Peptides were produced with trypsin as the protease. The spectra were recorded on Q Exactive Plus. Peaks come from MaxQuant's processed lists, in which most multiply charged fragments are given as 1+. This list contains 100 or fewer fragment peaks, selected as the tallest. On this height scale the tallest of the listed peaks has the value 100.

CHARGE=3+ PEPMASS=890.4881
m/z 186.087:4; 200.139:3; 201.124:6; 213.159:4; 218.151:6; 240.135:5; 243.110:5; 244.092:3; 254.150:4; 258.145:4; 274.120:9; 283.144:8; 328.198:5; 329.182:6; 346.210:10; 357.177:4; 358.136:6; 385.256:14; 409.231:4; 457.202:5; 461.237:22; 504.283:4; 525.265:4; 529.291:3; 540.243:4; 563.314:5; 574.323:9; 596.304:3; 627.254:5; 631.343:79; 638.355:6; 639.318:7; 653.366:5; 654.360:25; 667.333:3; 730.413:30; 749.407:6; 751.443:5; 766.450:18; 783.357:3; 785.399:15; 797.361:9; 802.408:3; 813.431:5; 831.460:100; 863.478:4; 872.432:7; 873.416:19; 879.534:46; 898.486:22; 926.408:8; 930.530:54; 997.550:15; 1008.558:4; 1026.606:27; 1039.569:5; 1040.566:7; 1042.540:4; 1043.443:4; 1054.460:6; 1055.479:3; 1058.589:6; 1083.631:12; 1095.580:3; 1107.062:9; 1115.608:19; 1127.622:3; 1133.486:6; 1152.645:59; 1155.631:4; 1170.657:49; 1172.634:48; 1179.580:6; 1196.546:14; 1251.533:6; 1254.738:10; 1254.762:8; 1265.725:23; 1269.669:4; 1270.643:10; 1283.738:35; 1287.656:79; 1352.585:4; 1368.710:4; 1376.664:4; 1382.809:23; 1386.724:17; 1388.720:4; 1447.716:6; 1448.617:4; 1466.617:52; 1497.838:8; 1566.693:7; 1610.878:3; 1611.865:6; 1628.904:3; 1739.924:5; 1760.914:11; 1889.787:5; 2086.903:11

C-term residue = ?
Lysine, i.e. K.

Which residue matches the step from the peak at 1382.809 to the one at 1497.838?
Between the peaks lies a gap of 115.029, matching aspartate (D), for which the residue mass is 115.027.

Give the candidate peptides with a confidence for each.
KPLANELLFGSLVDGGQVTVGLDQAK 99%

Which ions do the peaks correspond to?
[(218.151, "y2"), (346.210, "y3"), (461.237, "y4"), (574.323, "y5"), (631.343, "y6"), (730.413, "y7"), (831.460, "y8"), (930.530, "y9"), (1058.589, "y10"), (1115.608, "y11"), (1172.634, "y12"), (1287.656, "y13"), (1386.724, "y14"), (653.366, "b6"), (766.450, "b7"), (879.534, "b8"), (1026.606, "b9"), (1083.631, "b10"), (1170.657, "b11"), (1283.738, "b12"), (1382.809, "b13"), (1497.838, "b14"), (1739.924, "b17"), (200.139, "y2-H2O"), (201.124, "y2-NH3"), (328.198, "y3-H2O"), (329.182, "y3-NH3"), (1270.643, "y13-NH3"), (1368.710, "y14-H2O"), (254.150, "b5-NH3++"), (1152.645, "b11-H2O"), (1265.725, "b12-H2O"), (1039.569, "b21-H2O++"), (186.087, "AN internal"), (213.159, "LV internal"), (240.135, "GSL-H2O internal"), (243.110, "GGQ internal"), (244.092, "NE internal"), (258.145, "GSL internal"), (357.177, "NEL internal"), (358.136, "DGGQ internal"), (638.355, "PLANEL internal")]

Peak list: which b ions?
b6, b7, b8, b9, b10, b11, b12, b13, b14 and b17.

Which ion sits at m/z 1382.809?
The ion observed at m/z 1382.809 is b13. It represents the first 13 residues (KPLANELLFGSLV), charge 1+.

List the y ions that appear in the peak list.
y2, y3, y4, y5, y6, y7, y8, y9, y10, y11, y12, y13 and y14.